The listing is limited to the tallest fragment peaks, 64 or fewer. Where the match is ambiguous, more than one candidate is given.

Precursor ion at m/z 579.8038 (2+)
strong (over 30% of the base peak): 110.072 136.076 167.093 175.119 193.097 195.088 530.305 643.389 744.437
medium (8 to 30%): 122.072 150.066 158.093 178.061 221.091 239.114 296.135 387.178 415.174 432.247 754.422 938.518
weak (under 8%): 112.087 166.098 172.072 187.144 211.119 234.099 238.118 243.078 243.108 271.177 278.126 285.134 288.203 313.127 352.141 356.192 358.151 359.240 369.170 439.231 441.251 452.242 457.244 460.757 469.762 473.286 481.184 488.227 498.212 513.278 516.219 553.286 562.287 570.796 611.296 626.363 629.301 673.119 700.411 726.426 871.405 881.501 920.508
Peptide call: GYGHTLGNALR
Reliability: 0.99
Runners-up: none in contention
PTMs: none
Molecular formula: C50H79N17O15
Theoretical neutral mass: 1157.5942 Da
Error: -1.0 ppm
Explained intensity: 87%
Protein match: DNA-directed RNA polymerase subunit alpha (rpoA, P0A4E6)
Organism: Bordetella bronchiseptica
Assigned peaks:
110.072 → imm H
112.087 → imm R-NH3
136.076 → imm Y
158.093 → y(1)-NH3
167.093 → int(GH-CO)
172.072 → int(GN)
175.119 → y(1)
193.097 → a(2)
195.088 → int(GH)
211.119 → int(HT-CO)
221.091 → b(2)
239.114 → int(HT)
243.108 → int(GNA)
271.177 → y(2)-NH3
278.126 → int(GHT-H2O)
288.203 → y(2)
296.135 → int(GHT)
356.192 → int(LGNA)
358.151 → int(YGH)
359.240 → y(3)
387.178 → a(4)
415.174 → b(4)
432.247 → y(8)-H2O^2
441.251 → y(8)^2
460.757 → y(9)-H2O^2
469.762 → y(9)^2
473.286 → y(4)
488.227 → a(5)
498.212 → b(5)-H2O
513.278 → y(5)-NH3
516.219 → b(5)
530.305 → y(5)
570.796 → prec-H2O^2
611.296 → b(6)-H2O
626.363 → y(6)-NH3
629.301 → b(6)
643.389 → y(6)
726.426 → y(7)-H2O
744.437 → y(7)
871.405 → b(9)
881.501 → y(8)
920.508 → y(9)-H2O
938.518 → y(9)

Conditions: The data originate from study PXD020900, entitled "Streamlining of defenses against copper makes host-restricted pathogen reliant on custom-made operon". The specimen is from Bordetella bronchiseptica. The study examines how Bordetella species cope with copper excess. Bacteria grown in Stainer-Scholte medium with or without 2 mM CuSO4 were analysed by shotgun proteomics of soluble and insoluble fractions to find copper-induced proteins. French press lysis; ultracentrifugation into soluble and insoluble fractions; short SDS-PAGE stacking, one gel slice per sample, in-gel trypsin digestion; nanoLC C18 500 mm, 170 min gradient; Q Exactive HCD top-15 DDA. Protein digestion was performed with trypsin. Source instrument: Q Exactive.